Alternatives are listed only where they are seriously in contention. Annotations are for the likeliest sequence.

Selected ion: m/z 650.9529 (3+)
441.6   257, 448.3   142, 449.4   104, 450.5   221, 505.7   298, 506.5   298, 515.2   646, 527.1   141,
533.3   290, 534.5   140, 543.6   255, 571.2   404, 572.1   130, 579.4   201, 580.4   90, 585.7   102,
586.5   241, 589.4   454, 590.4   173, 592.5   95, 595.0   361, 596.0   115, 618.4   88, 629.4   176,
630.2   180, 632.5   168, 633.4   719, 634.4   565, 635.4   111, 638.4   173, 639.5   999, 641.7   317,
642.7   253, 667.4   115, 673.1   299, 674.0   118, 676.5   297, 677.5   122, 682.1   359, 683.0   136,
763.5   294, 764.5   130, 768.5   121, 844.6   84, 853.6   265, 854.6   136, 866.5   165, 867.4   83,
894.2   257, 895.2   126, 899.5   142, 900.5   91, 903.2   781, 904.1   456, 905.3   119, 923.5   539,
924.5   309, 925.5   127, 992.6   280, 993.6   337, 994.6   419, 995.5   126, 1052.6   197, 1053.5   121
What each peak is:
b9++: 515.2
y10++: 527.1
b10++: 543.6
y5: 589.4
y5 13C: 590.4
y11++: 592.5
b11++: 595.0
b12++: 638.4
b6: 667.4
y6: 676.5
y6 13C: 677.5
b13++: 682.1
y7: 763.5
y7 13C: 764.5
b7: 768.5
b16++: 853.6
y8: 866.5
y8 13C: 867.4
b8: 899.5
b8 13C: 900.5
b17++: 903.2
y9: 923.5
y9 13C: 924.5
y10: 1052.6
y10 13C: 1053.5
Interpretation: AMHQAQTMEGCSSPM[Oxidation]VVK 0.99
Modifications: oxidation on M15
Chemical formula: C78H131N23O27S4
Monoisotopic mass: 1949.8468 Da
Backbone bonds with an ion: 10 of 17
Protein match: CUGBP Elav-like family member 1 (CELF1, Q92879)
Protein's organism: Homo sapiens
Neutral mass: 1949.837 Da
Order not fixed by the main ion series: A1-Q6, P14-V16

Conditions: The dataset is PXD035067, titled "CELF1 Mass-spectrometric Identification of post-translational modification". Organism of origin: Homo sapiens. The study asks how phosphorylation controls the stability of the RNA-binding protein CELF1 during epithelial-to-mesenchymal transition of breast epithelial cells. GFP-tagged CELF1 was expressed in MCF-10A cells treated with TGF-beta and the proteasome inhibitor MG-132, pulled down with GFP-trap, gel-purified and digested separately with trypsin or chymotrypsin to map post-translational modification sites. Recorded for this sample: strain: MCF-10A; material: cells, GFP-CELF1 immunoprecipitate gel band; genotype: overexpression of GFP-tagged wild-type CELF1; extract: trypsin digest. Cleavage enzyme: trypsin. MS/MS on Orbitrap Fusion Lumos, fragmentation by CID. Fragments were measured at unit resolution, so match them within 0.5 m/z.